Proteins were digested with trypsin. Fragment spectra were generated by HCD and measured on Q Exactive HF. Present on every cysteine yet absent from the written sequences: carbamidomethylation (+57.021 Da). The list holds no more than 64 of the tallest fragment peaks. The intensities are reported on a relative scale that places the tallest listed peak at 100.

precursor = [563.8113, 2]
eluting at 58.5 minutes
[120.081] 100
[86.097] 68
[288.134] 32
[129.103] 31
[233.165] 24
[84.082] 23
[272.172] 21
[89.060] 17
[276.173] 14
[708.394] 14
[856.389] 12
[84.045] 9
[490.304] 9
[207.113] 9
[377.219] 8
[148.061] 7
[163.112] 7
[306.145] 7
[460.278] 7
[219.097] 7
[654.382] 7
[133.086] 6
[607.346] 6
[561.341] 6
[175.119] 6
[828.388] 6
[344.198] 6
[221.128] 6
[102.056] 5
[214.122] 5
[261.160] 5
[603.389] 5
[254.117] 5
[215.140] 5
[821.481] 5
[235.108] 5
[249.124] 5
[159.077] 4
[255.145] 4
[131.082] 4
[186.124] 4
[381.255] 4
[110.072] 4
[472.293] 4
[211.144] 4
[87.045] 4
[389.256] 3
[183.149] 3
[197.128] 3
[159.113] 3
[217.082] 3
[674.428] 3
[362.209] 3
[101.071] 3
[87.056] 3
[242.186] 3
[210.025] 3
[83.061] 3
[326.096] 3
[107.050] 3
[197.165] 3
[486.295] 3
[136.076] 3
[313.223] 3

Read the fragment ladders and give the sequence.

Precursor at m/z 563.8113 and 2+, hence neutral mass 1125.608 Da.

From the C-terminus, the y series, with water plus one proton (19.018) as its origin:
y1 148.061: +129.043 = E
y2 219.097: +71.036 = A
y4 460.278: +241.181 = tentatively K + L/I, order unknown
y5 607.346: +147.068 = F
y6 708.394: +101.048 = T
y7 821.481: +113.087 = L/I
Step from the last y ion to MH+: 305.13 = an unassigned stretch

The b series goes from the N-terminus, and its starting value is a proton (1.007):
b2 159.077: +158.070 = tentatively A + S, or G + T, order unknown
b3 306.145: +147.068 = F

Reading, N- to C-terminus: (158.070 Da)FLTF(241.181 Da)AE (unresolved stretches are given as masses). L is written for L/I.

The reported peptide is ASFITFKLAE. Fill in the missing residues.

- AS: calculated 158.069, observed 158.070
- KL: calculated 241.179, observed 241.181
Its calculated mass is 1125.607 Da, and the precursor gives 1125.608.

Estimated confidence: very high, 99%
Annotated peaks: 120.081: Imm-F, 86.097: Imm-L/I, 288.134: b3-H2O, 233.165: int FI-CO, 84.082: Imm-K-NH3, 276.173: int FK, 708.394: y6, 84.045: Imm-E-H2O, 490.304: int ITFK, 207.113: int SF-CO, 377.219: int TFK, 148.061: y1, 306.145: b3, 460.278: y4, 219.097: y2, 607.346: y5, 344.198: int FIT-H2O, 221.128: int TF-CO, 102.056: Imm-E, 261.160: int FI, 215.140: int IT, 821.481: y7, 235.108: int SF, 249.124: int TF, 159.077: b2, 131.082: a2, 389.256: int FKL, 197.128: int IT-H2O, 362.209: int FIT, 242.186: int KL, 313.223: int KLA